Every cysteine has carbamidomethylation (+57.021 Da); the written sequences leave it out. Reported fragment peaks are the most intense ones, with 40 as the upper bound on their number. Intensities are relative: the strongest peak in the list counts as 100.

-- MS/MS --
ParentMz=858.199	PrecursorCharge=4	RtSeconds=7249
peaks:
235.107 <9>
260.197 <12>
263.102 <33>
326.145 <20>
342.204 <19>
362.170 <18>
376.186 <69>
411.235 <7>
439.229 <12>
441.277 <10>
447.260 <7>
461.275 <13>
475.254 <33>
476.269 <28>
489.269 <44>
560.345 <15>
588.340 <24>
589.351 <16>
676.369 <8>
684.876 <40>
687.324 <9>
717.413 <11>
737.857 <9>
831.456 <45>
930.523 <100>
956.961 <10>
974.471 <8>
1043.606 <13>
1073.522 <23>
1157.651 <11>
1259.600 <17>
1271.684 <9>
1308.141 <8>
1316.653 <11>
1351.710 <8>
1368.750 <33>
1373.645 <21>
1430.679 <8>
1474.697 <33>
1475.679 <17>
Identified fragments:
* 235.107 = a2
* 260.197 = y2
* 263.102 = b2
* 326.145 = int(PNN)
* 342.204 = int(DIL)
* 376.186 = b3
* 439.229 = int(PNNI)
* 461.275 = a4
* 476.269 = y4
* 489.269 = b4
* 560.345 = a5
* 588.340 = b5
* 589.351 = y5
* 676.369 = y12-NH3++
* 684.876 = y12++
* 717.413 = y6
* 831.456 = y7
* 930.523 = y8
* 1043.606 = y9
* 1157.651 = y10
* 1271.684 = y11
* 1308.141 = y22-NH3++
* 1316.653 = y22++
* 1351.710 = y12-NH3
* 1368.750 = y12
Sequence: FDILVPITEFDRDVWNTPNNIVNQLSELK
Posterior probability: 0.99
Calculated mass: 3428.7616 Da
Cleavages seen: 15 of 28
Source protein: D-alanyl carrier protein (dltC, P39579)
Residues: 50-78
Protein's organism: Bacillus subtilis
Precursor neutral mass: 3428.767 Da

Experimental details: The study covers Escherichia coli and Bacillus subtilis subsp. subtilis 6051-HGW. Conditions of this sample: strain: ATCC 6051; material: cells; medium: Bacillus minimal medium with glucose; treatment: glucose-2-13C labeling; dose: 0% 13C2 glucose (natural abundance). enzyme=trypsin. Which instrument and fragmentation? Q Exactive Plus and HCD.